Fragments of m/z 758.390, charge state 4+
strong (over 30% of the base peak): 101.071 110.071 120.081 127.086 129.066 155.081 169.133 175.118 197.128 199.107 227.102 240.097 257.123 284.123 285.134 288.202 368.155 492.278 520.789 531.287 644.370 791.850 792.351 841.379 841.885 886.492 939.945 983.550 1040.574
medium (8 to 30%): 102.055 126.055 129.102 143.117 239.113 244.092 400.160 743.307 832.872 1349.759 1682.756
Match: FHDSQQQQQQQQAVPVIGPELINELR, 0.90
Modifications: none | Chemical formula: C131H208N40O43 | Theoretical neutral mass: 3029.5319 Da | Intensity explained: 81% | Cleavages seen: 12 of 25 | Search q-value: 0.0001 | Order not fixed by the main ion series: F1-H2, S4-Q6, Q7-A13, P15-I17, E20-L21, N23-E24
Peak identities:
immonium Q	101.071
immonium E	102.055
immonium H	110.071
immonium F	120.081
GP-CO internal	127.086
GP internal	155.081
VP-CO internal	169.133
y1	175.118
VP internal	197.128
PE-CO internal	199.107
PE internal	227.102
NE internal	244.092
QQ internal	257.123
GPE internal	284.123
b2	285.134
y2	288.202
b3	400.160
y8++	492.278
y9++	520.789
y4	531.287
y5	644.370
b6	743.307
b13++	791.850
b13++ isotope	792.351
b14-NH3++	832.872
b14++	841.379
b14++ isotope	841.885
y7	886.492
y8	983.550
y9	1040.574

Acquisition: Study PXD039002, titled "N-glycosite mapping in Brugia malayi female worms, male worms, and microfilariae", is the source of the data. organism=Brugia malayi. Recorded for this sample: material: whole worms; time: adult male; treatment: PNGase F deglycosylation in 18O water; extract: total tryptic peptides (no enrichment). Digestion protease: trypsin. Spectra from Q Exactive.